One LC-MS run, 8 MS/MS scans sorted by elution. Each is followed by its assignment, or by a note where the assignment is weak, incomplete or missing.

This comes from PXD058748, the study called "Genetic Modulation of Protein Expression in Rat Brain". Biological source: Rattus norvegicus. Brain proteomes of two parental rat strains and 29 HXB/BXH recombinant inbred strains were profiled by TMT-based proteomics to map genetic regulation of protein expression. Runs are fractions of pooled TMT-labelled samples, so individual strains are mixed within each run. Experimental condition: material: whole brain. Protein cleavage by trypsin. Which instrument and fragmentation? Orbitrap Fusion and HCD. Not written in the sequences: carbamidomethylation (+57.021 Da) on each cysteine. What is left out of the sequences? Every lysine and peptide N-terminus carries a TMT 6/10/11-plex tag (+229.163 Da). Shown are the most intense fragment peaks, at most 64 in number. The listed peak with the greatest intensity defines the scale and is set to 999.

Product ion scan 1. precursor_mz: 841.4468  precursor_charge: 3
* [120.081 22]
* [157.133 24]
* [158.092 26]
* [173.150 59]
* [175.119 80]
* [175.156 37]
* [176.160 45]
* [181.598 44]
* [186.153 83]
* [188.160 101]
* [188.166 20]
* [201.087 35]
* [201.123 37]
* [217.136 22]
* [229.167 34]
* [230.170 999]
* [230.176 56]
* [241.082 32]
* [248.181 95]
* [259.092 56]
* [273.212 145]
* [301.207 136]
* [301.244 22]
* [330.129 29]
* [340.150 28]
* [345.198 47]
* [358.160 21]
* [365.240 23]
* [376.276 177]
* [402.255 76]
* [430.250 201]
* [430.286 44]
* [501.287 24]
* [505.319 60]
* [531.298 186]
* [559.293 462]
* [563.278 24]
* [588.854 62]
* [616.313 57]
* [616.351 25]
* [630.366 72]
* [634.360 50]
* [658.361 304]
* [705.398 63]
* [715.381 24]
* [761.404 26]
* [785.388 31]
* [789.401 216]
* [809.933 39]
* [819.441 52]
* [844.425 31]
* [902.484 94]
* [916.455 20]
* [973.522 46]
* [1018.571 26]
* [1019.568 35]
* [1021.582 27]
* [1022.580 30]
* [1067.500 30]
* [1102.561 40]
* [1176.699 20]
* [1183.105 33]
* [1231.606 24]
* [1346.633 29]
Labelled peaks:
- internal AE, 201.087
- whole tag, 230.170
- internal EE-H2O, 241.082
- internal EE, 259.092
- a1, 273.212
- b1, 301.207
- internal AEE, 330.129
- internal EEV-H2O, 340.150
- internal EEV, 358.160
- y1, 376.276
- a2, 402.255
- b2, 430.250
- y2, 505.319
- a3, 531.298
- b3, 559.293
- y6++, 588.854
- y3-H2O, 616.351
- a4, 630.366
- y3, 634.360
- b4, 658.361
- y4, 705.398
- a5, 761.404
- b5, 789.401
- y5, 819.441
- b6, 902.484
- b7, 973.522
- b8, 1102.561
- y6, 1176.699
- b9, 1231.606
- b10, 1346.633
Proposed peptide: AEEVMLAEEDKNAEEK (confidence 0.99)
PTMs: only the fixed ones | Bond coverage: 15 of 15 | Order taken from the database: none
Probable co-eluting peptide: VGDDVEFEVSSDR (2+), giving y1 175.119, b3 501.287, y5 563.278, b4 616.313, b5 715.381, b6 844.425, y9 1067.500

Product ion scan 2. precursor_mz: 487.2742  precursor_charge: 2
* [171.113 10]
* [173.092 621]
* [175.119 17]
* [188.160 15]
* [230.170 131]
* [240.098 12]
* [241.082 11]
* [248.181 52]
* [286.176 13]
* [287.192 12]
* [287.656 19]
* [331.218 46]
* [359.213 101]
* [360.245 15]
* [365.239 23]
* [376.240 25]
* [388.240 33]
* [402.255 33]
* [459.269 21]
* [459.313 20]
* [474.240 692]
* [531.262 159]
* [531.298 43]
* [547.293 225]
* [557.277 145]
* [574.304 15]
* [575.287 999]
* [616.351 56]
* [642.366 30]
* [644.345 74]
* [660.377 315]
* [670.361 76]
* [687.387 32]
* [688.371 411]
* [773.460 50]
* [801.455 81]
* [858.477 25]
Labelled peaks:
- internal LG, 171.113
- y2, 173.092
- whole tag, 230.170
- y3, 286.176
- a1, 331.218
- b1, 359.213
- b2, 474.240
- a3, 547.293
- b3-H2O, 557.277
- b3, 575.287
- a4, 660.377
- b4-H2O, 670.361
- b4, 688.371
- a5, 773.460
- b5, 801.455
- b6, 858.477
Proposed peptide: EDTILGP (confidence 0.80); else EDTIIGP (confidence 0.20)
I/L variants: identical fragment masses.

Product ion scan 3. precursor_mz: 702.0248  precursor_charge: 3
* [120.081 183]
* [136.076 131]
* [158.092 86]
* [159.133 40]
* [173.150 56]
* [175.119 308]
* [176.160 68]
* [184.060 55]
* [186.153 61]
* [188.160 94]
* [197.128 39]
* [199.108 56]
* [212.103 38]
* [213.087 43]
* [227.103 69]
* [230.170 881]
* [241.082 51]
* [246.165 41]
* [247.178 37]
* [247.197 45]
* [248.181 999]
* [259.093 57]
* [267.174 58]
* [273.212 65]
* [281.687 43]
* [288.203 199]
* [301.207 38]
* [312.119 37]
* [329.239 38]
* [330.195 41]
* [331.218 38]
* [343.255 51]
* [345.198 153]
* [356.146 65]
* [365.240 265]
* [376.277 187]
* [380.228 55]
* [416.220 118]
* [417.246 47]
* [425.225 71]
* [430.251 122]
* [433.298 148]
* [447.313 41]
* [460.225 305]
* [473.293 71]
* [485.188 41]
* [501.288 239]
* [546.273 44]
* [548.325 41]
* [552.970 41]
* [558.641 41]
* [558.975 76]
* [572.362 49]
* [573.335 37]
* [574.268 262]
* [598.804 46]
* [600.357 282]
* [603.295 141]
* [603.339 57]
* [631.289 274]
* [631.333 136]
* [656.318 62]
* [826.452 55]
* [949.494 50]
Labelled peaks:
- y1-NH3, 158.092
- y1, 175.119
- whole tag, 230.170
- a1, 273.212
- b1, 301.207
- internal PEE, 356.146
- y3, 417.246
- b2, 430.251
- a3, 473.293
- internal PEEE, 485.188
- b3, 501.288
- a4, 572.362
- b4, 600.357
- b6, 826.452
- y9, 949.494
Proposed peptide: AEAVPEEEASSSVATLER (confidence 0.90)
PTMs: only the fixed ones | Bond coverage: 8 of 17 | Order taken from the database: P5-E6, E7-A9, S10-T15, L16-E17

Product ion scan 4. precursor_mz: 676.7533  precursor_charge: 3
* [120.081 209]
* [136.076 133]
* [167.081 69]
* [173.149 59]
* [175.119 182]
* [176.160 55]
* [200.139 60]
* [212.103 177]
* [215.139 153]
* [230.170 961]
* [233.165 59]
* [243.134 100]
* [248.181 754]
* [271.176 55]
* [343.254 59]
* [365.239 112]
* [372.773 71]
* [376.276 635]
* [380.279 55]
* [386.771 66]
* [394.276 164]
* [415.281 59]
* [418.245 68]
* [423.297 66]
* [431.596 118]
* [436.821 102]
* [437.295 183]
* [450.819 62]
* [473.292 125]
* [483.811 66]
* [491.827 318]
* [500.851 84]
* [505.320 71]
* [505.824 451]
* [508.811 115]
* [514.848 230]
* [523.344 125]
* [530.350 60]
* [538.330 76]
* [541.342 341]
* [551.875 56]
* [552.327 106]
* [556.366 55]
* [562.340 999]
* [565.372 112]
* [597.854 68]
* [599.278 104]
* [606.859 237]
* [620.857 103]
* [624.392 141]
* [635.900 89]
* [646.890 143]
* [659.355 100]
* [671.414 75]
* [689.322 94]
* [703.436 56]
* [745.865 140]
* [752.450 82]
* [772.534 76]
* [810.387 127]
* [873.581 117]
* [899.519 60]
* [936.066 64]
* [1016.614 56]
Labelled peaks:
- F immonium, 120.081
- whole tag, 230.170
- y1, 376.276
- b3++, 394.276
- b4++, 450.819
- b5++, 514.848
- y2, 523.344
- b6-H2O++, 556.366
- b6++, 565.372
- y3, 624.392
- y4, 752.450
- y5, 899.519
Proposed peptide: KLSLQTFQTFK (confidence 0.98)
PTMs: only the fixed ones | Bond coverage: 8 of 10 | Order taken from the database: K1-S3

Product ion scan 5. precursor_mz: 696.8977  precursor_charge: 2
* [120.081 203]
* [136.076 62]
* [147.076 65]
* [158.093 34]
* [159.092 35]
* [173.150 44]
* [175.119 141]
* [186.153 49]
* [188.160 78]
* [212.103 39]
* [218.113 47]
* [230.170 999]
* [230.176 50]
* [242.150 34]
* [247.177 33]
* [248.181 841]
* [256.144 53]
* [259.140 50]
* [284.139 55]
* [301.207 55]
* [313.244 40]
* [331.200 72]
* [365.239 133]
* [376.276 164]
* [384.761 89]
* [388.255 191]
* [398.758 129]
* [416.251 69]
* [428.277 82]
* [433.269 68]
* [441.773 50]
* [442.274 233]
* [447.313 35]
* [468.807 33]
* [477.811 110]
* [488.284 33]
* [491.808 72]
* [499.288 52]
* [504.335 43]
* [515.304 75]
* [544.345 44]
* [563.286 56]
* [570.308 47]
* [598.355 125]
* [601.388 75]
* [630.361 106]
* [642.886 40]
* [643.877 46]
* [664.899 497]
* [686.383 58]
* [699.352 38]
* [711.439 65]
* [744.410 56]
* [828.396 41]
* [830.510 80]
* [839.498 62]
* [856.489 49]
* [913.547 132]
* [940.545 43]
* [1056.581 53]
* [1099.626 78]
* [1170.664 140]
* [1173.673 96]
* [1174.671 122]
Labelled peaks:
- y1-NH3, 158.093
- W immonium, 159.092
- y1, 175.119
- whole tag, 230.170
- y2-NH3, 259.140
- a1, 388.255
- b1, 416.251
- b2-CH4SO, 499.288
- b2, 563.286
- b3-CH4SO, 598.355
- prec-CH4SO++, 664.899
- b4-CH4SO, 711.439
- y7, 830.510
- b5-CH4SO, 839.498
- y8-CH4SO, 913.547
- b6-CH4SO, 940.545
- b7-H2O, 1099.626
Proposed peptide: WM(ox)VIQTLTR (confidence 0.90)
PTMs: oxidation on M2 | Bond coverage: 3 of 8 | Order taken from the database: V3-T8

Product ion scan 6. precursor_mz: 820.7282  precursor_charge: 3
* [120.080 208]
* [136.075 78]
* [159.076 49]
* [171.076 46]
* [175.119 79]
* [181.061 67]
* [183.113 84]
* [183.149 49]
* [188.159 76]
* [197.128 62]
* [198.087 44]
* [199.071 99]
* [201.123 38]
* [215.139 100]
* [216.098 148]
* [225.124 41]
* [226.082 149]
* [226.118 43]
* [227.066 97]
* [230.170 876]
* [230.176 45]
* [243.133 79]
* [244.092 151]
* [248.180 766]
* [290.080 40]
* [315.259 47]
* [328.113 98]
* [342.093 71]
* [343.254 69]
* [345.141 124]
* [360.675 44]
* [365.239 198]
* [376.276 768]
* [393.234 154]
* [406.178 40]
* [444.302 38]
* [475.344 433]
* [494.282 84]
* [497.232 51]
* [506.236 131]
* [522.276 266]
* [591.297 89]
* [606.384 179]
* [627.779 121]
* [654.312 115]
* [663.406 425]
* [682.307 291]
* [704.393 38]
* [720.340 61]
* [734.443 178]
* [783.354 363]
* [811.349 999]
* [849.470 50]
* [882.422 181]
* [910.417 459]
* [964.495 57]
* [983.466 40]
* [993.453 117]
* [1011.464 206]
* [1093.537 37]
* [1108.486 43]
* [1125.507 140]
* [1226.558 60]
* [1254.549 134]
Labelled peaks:
- Y immonium, 136.075
- internal VT-H2O, 183.113
- internal TN-H2O, 198.087
- internal VT, 201.123
- internal EL-CO, 215.139
- internal TN, 216.098
- internal EL-H2O, 225.124
- internal NE-H2O, 226.082
- whole tag, 230.170
- internal EL, 243.133
- internal NE, 244.092
- internal EC, 290.080
- internal TNE, 345.141
- a1, 365.239
- y1, 376.276
- b1, 393.234
- y2, 475.344
- a2, 494.282
- b2, 522.276
- y3, 606.384
- a3, 654.312
- y4, 663.406
- b3, 682.307
- y5, 734.443
- a4, 783.354
- b4, 811.349
- y6, 849.470
- a5, 882.422
- b5, 910.417
- y7, 964.495
- a6, 983.466
- b6-H2O, 993.453
- b6, 1011.464
- y8, 1093.537
- b7-NH3, 1108.486
- b7, 1125.507
- a8, 1226.558
- b8, 1254.549
Proposed peptide: YECEVTNELEDDAGMVK (confidence 0.99)
PTMs: only the fixed ones | Bond coverage: 16 of 16 | Order taken from the database: none

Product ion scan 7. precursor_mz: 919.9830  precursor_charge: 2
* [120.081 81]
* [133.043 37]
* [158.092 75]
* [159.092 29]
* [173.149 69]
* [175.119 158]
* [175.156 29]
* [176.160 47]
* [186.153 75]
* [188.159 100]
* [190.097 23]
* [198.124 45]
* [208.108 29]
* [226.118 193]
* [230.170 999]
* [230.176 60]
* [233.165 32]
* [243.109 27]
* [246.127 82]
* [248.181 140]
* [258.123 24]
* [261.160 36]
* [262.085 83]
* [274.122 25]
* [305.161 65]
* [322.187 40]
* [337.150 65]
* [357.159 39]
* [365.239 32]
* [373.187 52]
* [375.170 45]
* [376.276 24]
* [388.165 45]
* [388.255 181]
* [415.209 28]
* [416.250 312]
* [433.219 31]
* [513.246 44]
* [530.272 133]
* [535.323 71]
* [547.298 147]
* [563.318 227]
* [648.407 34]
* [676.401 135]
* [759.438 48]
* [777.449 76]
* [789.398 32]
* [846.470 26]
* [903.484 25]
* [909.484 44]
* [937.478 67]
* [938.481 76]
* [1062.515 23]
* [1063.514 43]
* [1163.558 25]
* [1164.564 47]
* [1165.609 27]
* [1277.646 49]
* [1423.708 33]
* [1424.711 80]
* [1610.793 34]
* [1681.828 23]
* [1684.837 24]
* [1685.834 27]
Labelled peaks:
- F immonium, 120.081
- C(cam) immonium, 133.043
- y1-NH3, 158.092
- W immonium, 159.092
- y1, 175.119
- whole tag, 230.170
- y2-NH3, 305.161
- y2, 322.187
- internal LTC-H2O, 357.159
- internal PQF, 373.187
- internal LTC, 375.170
- internal CIN, 388.165
- a1, 388.255
- b1, 416.250
- y3-NH3, 433.219
- y4-NH3, 530.272
- a2, 535.323
- y4, 547.298
- b2, 563.318
- a3, 648.407
- b3, 676.401
- b4-H2O, 759.438
- b4, 777.449
- y6, 789.398
- a5, 909.484
- b5, 937.478
- b5 M+1, 938.481
- y8, 1062.515
- y9, 1163.558
- y11, 1423.708
Proposed peptide: WFLTCINQPQFR (confidence 0.99)
PTMs: only the fixed ones | Bond coverage: 9 of 11 | Order taken from the database: N7-Q8, P9-Q10

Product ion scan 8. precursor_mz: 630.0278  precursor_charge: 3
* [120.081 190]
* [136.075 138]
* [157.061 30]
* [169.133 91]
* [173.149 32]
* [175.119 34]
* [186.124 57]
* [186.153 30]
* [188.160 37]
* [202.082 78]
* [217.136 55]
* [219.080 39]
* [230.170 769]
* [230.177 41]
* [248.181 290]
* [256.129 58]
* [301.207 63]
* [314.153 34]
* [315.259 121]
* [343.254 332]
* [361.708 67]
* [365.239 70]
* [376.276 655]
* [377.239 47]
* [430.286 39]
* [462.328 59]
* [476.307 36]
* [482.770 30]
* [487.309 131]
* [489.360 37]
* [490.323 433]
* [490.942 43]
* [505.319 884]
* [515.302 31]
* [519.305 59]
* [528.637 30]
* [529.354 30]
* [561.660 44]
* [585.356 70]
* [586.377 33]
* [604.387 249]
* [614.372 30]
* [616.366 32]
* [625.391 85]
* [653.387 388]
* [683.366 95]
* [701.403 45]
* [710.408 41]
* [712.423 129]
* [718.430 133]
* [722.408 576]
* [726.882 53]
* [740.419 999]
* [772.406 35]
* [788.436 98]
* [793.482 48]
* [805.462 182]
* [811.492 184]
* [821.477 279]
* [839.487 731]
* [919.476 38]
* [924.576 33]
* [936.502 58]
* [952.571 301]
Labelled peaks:
- F immonium, 120.081
- Y immonium, 136.075
- internal SN, 202.082
- internal MS, 219.080
- whole tag, 230.170
- a1, 315.259
- b1, 343.254
- y1, 376.276
- a2, 462.328
- y2-H2O, 487.309
- b2, 490.323
- y2, 505.319
- y3-H2O, 586.377
- y3, 604.387
- a3, 625.391
- b3, 653.387
- y4-NH3, 701.403
- a4, 712.423
- y4, 718.430
- b4-H2O, 722.408
- b4, 740.419
- y5-NH3, 788.436
- y5, 805.462
- a5, 811.492
- b5-H2O, 821.477
- b5, 839.487
- y6-NH3, 919.476
- a6, 924.576
- y6, 936.502
- b6, 952.571
Proposed peptide: LFYSVLMSNVEK (confidence 0.99)
PTMs: only the fixed ones | Bond coverage: 11 of 11 | Order taken from the database: none